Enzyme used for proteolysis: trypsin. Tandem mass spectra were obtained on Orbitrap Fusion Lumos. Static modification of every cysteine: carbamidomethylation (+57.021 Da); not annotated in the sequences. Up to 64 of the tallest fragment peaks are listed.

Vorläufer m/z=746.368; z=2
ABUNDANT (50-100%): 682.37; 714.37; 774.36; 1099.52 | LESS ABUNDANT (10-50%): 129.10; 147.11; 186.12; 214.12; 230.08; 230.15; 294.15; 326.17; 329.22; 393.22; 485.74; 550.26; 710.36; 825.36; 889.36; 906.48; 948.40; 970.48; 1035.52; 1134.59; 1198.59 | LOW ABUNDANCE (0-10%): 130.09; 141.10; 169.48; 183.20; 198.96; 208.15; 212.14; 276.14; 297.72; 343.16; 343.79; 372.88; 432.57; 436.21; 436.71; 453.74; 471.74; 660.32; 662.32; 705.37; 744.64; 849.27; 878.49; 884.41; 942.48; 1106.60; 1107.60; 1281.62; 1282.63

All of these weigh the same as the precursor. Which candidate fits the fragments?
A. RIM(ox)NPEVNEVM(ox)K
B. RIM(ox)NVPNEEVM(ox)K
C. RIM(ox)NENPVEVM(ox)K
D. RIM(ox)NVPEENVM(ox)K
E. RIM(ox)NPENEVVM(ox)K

(C)
Tally of matched b and y ions: 8 for A, 8 for B, 11 for C, 6 for D and 7 for E.

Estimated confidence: 99%
Peak labels:
129.10	y1-H2O
130.09	y1-NH3
147.11	y1
230.15	y2-CH4SO
276.14	y2-H2O
294.15	y2
326.17	PVE internal
329.22	y3-CH4SO
393.22	y3
436.21	b7(2+)
436.71	b7(2+)+i
485.74	b8(2+)
550.26	b9(2+)
660.32	b5
710.36	b6-CH4SO
714.37	precursor-CH4SO(2+)
774.36	b6
906.48	b8-CH4SO
942.48	a8
970.48	b8
1035.52	b9-CH4SO
1099.52	b9
1134.59	b10-CH4SO
1198.59	b10
1281.62	b11-CH4SO
1282.63	b11-CH4SO+i